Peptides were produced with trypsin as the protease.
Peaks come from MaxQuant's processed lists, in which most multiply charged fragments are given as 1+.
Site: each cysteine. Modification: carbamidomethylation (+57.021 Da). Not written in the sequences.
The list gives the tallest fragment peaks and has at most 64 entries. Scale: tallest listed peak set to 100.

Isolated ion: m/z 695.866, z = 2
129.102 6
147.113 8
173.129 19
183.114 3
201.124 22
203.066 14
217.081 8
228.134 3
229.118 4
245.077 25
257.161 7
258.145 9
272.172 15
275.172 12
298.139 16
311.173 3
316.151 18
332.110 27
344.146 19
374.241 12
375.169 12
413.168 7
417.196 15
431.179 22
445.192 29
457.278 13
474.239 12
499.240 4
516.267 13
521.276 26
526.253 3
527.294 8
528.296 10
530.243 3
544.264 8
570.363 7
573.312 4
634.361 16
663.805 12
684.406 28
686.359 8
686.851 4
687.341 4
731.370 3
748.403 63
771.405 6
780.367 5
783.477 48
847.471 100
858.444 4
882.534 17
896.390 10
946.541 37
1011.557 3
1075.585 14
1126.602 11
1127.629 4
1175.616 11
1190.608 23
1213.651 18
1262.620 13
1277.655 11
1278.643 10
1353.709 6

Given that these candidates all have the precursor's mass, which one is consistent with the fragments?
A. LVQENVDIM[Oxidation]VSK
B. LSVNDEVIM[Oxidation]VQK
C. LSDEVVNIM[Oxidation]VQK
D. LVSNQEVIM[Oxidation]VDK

Option: C; peptide: LSDEVVNIM[Oxidation]VQK. Counting the matched b and y ions gives 2 for A, 8 for B, 15 for C and 2 for D.

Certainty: confident
Peak annotations: y1-H2O = 129.10, y1 = 147.11, a2 = 173.13, b2-H2O = 183.11, b2 = 201.12, int(SD) = 203.07, int(DE-CO) = 217.08, int(NI) = 228.13, int(EV) = 229.12, int(DE) = 245.08, y2-H2O = 257.16, y2-NH3 = 258.15, y2 = 275.17, b3-H2O = 298.14, b3 = 316.15, int(SDE) = 332.11, int(DEV) = 344.15, y3 = 374.24, int(NIM[Oxidation]) = 375.17, a4 = 417.20, int(SDEV) = 431.18, b4 = 445.19, y4-CH4SO = 457.28, int(VNIM[Oxidation]) = 474.24, a5 = 516.27, y4 = 521.28, b5-H2O = 526.25, b5 = 544.26, y5-CH4SO = 570.36, y5 = 634.36, y6-CH4SO = 684.41, y6-NH3 = 731.37, y6 = 748.40, y7-CH4SO = 783.48, y7 = 847.47, y8 = 946.54, y9 = 1075.59, y10 = 1190.61, y11-CH4SO = 1213.65, y11 = 1277.66